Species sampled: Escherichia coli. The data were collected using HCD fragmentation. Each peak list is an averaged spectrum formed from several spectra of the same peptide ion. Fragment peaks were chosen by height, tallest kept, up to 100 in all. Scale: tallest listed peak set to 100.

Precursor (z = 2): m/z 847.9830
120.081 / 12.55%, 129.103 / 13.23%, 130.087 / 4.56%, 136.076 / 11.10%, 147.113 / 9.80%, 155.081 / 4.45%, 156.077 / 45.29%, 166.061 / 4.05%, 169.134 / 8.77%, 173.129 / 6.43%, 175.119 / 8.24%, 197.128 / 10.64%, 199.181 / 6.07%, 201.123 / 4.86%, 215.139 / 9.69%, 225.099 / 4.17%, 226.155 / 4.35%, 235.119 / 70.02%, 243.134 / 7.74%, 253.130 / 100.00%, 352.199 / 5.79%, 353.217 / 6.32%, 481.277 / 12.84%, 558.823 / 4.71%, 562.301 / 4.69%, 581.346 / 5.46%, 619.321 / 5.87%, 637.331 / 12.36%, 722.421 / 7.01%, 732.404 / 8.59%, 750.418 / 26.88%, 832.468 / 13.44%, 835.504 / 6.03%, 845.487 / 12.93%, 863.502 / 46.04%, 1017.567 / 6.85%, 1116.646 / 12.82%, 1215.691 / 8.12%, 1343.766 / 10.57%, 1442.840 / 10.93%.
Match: ELLSHGLLPGVVQVPH, almost certain
Modifications: none | Share of listed intensity explained: 85% | Bonds covered: 9 of 15 | Protein: 5-oxoprolinase subunit C (pxpC, P75745) | Protein positions: 223-238 | Stretches of unproven order: E1-L2, L3-G6, P9-G10, V12-Q13
Peak identities:
PG internal: 155.081
y(1): 156.077
VP-CO internal: 169.134
LS-CO internal: 173.129
VP internal: 197.128
LS internal: 201.123
a(2): 215.139
SH internal: 225.099
y(2)-H2O: 235.119
b(2): 243.134
y(2): 253.130
y(3): 352.199
PGVV internal: 353.217
PGVVQ internal: 481.277
b(11)^2: 558.823
b(5)-H2O: 562.301
b(6)-H2O: 619.321
b(6): 637.331
a(7): 722.421
b(7)-H2O: 732.404
b(7): 750.418
y(8): 832.468
a(8): 835.504
b(8)-H2O: 845.487
b(8): 863.502
b(10): 1017.567
b(11): 1116.646
b(13): 1343.766
b(14): 1442.840